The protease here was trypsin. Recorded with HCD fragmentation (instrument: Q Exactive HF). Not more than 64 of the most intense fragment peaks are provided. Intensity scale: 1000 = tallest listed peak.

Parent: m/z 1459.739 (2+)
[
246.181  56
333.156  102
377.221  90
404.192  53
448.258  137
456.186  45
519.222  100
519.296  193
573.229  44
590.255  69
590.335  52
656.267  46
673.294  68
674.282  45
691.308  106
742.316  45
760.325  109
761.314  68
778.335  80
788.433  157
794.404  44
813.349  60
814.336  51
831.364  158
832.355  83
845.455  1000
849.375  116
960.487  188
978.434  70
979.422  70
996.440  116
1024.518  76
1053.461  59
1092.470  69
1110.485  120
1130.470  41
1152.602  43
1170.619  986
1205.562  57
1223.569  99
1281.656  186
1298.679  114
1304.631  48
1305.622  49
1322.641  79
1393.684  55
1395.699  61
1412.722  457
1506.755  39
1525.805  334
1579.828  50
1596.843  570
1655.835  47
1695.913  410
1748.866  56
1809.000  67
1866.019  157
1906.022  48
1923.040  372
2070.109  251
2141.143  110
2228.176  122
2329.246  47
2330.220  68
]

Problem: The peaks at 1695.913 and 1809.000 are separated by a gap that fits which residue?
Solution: Subtraction gives 113.087, which matches the residue mass of leucine or isoleucine (L/I) (113.084).

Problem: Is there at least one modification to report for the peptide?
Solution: Modifications to report: none.

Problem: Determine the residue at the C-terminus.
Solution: K, lysine.

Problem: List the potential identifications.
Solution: AFNADATSAFGGIVALNQPLDGPTAAAMVK
Probability: 0.99
Next best: none found

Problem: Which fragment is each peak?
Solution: y9 at 845.455, y12 at 1170.619, y16 at 1596.843, y14 at 1412.722, y17 at 1695.913, y20 at 1923.040, y15 at 1525.805, y21 at 2070.109, y5 at 519.296, y10 at 960.487, y13-NH3 at 1281.656, b9-H2O at 831.364, y19 at 1866.019, y8 at 788.433, y4 at 448.258, y23 at 2228.176, b12 at 1110.485, b10 at 996.440, b9 at 849.375, y13 at 1298.679, y22 at 2141.143, b8-H2O at 760.325, b7 at 691.308, b3 at 333.156, b5 at 519.222, b13 at 1223.569, y3 at 377.221, b9-NH3 at 832.355, b8 at 778.335, b14 at 1322.641, b10-H2O at 978.434, b10-NH3 at 979.422, b12-H2O at 1092.470, b6 at 590.255, b7-H2O at 673.294, b8-NH3 at 761.314, y18 at 1809.000, y14-NH3 at 1395.699, b11 at 1053.461, b13-H2O at 1205.562, b18 at 1748.866, y2 at 246.181, b15 at 1393.684, b4 at 404.192, y6 at 590.335, y16-NH3 at 1579.828, b14-NH3 at 1305.622, y20-NH3 at 1906.022, b14-H2O at 1304.631, b7-NH3 at 674.282, b6-NH3 at 573.229, y12-H2O at 1152.602, b16 at 1506.755

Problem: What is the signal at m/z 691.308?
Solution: Ion: b7. m/z: 691.308. Corresponds to the first 7 residues (AFNADAT), charge 1+.

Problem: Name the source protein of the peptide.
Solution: Bifunctional purine biosynthesis protein PurH (purH, P74741), residues 294 to 323.

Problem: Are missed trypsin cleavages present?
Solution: There are none.